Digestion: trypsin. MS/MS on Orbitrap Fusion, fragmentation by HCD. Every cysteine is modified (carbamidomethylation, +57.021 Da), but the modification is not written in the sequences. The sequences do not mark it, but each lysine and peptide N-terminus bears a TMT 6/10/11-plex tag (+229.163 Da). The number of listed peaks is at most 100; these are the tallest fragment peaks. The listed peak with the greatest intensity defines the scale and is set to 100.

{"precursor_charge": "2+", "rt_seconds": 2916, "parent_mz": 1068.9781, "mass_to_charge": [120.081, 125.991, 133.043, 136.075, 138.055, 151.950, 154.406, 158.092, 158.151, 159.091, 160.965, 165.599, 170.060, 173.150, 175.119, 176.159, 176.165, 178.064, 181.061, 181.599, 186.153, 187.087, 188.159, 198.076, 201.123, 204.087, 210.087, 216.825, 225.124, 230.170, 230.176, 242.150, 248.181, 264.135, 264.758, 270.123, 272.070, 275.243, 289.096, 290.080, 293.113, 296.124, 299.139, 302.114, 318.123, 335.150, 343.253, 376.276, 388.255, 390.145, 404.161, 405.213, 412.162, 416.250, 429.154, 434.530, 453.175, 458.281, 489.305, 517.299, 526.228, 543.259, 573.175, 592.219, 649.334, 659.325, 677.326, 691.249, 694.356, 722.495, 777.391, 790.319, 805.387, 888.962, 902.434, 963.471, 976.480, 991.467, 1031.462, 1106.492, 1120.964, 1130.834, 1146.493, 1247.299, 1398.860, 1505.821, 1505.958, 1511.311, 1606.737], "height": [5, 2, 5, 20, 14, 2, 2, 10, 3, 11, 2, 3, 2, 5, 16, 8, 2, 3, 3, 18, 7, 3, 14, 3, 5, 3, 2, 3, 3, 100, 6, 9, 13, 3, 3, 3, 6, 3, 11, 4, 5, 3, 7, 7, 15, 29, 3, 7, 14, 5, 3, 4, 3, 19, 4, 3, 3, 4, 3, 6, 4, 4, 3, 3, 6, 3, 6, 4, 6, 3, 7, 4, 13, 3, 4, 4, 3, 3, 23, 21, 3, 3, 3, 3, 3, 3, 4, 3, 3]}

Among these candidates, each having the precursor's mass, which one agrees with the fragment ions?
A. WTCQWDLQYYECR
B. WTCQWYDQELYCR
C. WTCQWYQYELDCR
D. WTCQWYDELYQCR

A (WTCQWDLQYYECR).

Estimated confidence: 99%
What each peak is:
mz,ion
230.170,cleaved tag
335.150,y2+
1031.462,y7+
1106.492,b6+
136.075,immonium Y
416.250,b1+
175.119,y1+
318.123,y2-NH3+
388.255,a1+
805.387,b4+
159.091,immonium W
158.092,y1-NH3+
777.391,a4+
649.334,a3+
677.326,b3+
517.299,b2+
390.145,int. TCQ
133.043,immonium C(cam)
790.319,y5+
963.471,a5+
543.259,int. QWDL
405.213,int. LQY
489.305,a2+
991.467,b5+
1146.493,y8+